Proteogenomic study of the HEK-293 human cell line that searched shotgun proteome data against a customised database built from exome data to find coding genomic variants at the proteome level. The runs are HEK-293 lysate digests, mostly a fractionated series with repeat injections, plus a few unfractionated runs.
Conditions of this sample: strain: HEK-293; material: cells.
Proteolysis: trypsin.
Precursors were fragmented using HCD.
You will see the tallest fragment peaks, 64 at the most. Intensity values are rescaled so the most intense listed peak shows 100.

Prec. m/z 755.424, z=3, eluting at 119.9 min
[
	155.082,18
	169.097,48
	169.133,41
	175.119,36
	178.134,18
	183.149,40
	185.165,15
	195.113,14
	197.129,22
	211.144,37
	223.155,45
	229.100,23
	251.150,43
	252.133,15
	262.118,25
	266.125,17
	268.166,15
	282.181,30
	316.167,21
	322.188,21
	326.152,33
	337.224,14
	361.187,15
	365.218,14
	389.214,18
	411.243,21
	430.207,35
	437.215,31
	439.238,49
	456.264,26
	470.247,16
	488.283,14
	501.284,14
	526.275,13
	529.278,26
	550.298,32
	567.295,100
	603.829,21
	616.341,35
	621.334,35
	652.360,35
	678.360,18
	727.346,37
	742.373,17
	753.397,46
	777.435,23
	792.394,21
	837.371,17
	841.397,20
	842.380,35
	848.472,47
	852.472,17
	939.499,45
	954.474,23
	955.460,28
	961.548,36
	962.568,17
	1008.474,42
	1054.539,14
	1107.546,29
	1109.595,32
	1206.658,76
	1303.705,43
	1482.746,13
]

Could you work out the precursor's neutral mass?
The neutral mass is 2263.250 Da, from (m/z − 1.00728) × 3.

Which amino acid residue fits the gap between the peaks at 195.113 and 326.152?
Difference 131.039, in line with methionine (M) (residue mass 131.040).

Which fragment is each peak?
y1: 175.119
b2: 195.113
int. PPG: 252.133
int. PGL: 268.166
int. PLA: 282.181
b3: 326.152
int. LPPG: 365.218
a4: 411.243
b4: 439.238
y8^2: 470.247
y4: 488.283
b5: 567.295
y11^2: 603.829
y5: 616.341
y12^2: 652.360
y6: 753.397
b7: 777.435
b8: 848.472
y7: 852.472
y8: 939.499
b9: 961.548
y10: 1109.595
y11: 1206.658
y12: 1303.705

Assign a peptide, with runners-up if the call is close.
PPMLQPLALPPGLSVHQALER
ID confidence: firm